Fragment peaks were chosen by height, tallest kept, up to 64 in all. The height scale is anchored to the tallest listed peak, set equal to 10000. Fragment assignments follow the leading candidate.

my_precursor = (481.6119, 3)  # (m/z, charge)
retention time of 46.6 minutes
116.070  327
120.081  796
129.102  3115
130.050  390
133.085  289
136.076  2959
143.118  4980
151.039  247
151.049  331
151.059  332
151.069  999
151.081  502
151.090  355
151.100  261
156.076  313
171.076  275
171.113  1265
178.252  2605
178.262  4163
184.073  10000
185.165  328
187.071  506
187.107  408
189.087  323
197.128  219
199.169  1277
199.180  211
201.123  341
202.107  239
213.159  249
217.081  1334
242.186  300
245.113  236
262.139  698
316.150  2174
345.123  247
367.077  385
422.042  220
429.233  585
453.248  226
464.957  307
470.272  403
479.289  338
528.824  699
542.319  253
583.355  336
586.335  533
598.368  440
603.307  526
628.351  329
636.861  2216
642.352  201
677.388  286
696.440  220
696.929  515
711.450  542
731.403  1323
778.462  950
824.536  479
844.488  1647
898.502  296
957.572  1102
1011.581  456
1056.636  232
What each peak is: 262.139 y2; 603.307 y5; 731.403 y6; 844.488 y7; 957.572 y8; 479.289 y8^2; 1056.636 y9; 528.824 y9^2; 586.335 y10^2; 636.861 y11^2; 171.113 b2; 245.113 y2-NH3; 628.351 y11-NH3^2; 677.388 y12-H2O^2; 143.118 a2; 316.150 int(VTD); 429.233 int(TDVI); 470.272 int(IKNN)
Shortlist:
1. AVTDVIIKNNLKD | 0.99
Modified residues: none
Formula: C63H111N17O21
Theoretical neutral mass: 1441.8140 Da
Precursor mass error: -0.1 ppm
Matched intensity: 33%
Bond coverage: 8 of 12
Precursor neutral mass: 1441.814 Da

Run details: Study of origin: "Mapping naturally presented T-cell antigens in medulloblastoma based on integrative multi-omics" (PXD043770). Species of origin: Homo sapiens. Experimental condition: material: brain tumor tissue; clinical group: medulloblastoma; extract: HLA class II immunoprecipitation (Tü39 and L243). Prep note: protease digestion skipped. Acquisition details: instrument Orbitrap Fusion Lumos, fragmentation HCD.